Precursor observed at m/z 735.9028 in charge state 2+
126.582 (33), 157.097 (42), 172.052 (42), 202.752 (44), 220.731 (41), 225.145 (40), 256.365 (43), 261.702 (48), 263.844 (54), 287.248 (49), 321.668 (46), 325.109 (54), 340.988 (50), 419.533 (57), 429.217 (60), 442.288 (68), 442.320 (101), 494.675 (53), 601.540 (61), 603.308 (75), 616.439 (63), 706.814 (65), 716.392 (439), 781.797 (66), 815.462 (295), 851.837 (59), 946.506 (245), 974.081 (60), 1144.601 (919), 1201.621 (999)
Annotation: 603.308 is y5; 716.392 is y6 +I; 815.462 is y7 +V; 946.506 is y8 +M; 1144.601 is y10 +PT; 1201.621 is y11 +G; 157.097 is b2 +GV; 429.217 is int(PTMV)
Top candidate: GVIGPTMVIEELGR, probability 0.99
PTMs: none
Monoisotopic mass: 1469.7912 Da
Mass error: -0.1 ppm
Matched intensity: 72%
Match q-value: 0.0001
Measured neutral mass: 1469.791 Da
Order not fixed by the main ion series: G1-V2, P5-T6, E10-R14

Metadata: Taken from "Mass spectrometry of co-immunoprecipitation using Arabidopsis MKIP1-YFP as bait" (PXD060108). The biological source of the sample is Arabidopsis thaliana. Conditions of this sample: strain: Col-0; extract: anti-YFP co-immunoprecipitate. Cleavage enzyme: trypsin. Acquisition was done on Q Exactive. Fragment m/z values are singly charged equivalents where a charge could be assigned, and as recorded otherwise.